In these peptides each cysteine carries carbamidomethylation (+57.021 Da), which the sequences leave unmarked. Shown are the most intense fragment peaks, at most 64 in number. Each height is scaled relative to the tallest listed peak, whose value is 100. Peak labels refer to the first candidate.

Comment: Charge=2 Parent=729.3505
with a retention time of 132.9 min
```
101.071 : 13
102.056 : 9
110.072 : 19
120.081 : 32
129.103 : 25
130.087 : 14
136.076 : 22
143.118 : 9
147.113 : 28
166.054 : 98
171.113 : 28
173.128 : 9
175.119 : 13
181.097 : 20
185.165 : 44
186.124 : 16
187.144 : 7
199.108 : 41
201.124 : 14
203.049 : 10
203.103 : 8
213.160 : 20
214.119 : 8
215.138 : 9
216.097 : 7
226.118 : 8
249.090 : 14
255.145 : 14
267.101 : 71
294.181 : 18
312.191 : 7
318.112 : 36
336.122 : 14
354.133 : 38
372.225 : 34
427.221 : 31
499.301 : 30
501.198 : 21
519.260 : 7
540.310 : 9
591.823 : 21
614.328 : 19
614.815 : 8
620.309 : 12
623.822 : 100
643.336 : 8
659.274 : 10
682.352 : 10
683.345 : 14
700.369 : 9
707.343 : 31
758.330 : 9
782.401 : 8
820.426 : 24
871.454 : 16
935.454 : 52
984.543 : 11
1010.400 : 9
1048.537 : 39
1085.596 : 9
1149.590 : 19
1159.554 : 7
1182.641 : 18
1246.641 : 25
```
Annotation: y_1 at 166.054; y_2 at 267.101; y_3 at 354.133; y_4 at 501.198; y_6 at 659.274; y_7 at 758.330; b_2 at 201.124; b_7 at 700.369; y_1-CH4SO at 102.056; y_2-CH4SO at 203.103; y_2-H2O at 249.090; y_3-H2O at 336.122; b_7-H2O at 682.352; b_7-NH3 at 683.345; b_8-NH3 at 782.401; a_2 at 173.128; Imm-Q at 101.071; Imm-F at 120.081
ID: LSNTQGVVSAFSTM[Oxidation], 99%
Elemental formula: C61H100N16O23S
Calculated mass: 1456.6868 Da
Matched intensity: 29%
Specificity: one end was not made by the enzyme

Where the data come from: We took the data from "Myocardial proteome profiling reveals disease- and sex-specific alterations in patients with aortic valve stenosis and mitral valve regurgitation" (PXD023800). Biological source: Homo sapiens. Sample details: run type: pooled QC; method: Q Exactive HF-X, label-free data-dependent acquisition, unfractionated. The digest was prepared with trypsin. Fragmentation used: HCD.